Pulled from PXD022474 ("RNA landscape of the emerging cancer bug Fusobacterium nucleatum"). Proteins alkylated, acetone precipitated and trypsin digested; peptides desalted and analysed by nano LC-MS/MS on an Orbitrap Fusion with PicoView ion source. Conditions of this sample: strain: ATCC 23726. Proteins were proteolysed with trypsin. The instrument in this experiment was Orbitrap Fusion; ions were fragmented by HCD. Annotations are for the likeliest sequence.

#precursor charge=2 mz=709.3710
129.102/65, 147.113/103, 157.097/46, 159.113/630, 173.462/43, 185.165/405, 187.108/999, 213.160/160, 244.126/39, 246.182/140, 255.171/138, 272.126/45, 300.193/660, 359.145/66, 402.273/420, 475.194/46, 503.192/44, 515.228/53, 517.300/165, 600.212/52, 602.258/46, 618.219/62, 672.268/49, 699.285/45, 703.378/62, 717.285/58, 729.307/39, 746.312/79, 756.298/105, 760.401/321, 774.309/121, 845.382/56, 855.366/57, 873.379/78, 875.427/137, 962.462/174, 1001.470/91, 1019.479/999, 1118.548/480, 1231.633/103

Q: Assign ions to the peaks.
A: 129.102 (y1-H2O); 147.113 (y1); 157.097 (internal VG); 159.113 (a2); 185.165 (internal VI-CO); 187.108 (b2); 213.160 (internal VI); 246.182 (y2); 272.126 (internal DGV); 300.193 (b3); 402.273 (y4); 517.300 (y5); 703.378 (y6); 760.401 (y7); 875.427 (y8); 962.462 (y9); 1001.470 (y10-H2O); 1019.479 (y10); 1118.548 (y11); 1231.633 (y12)

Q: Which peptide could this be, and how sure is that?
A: SVIVGSDGWDGVVK
Reliability: 0.99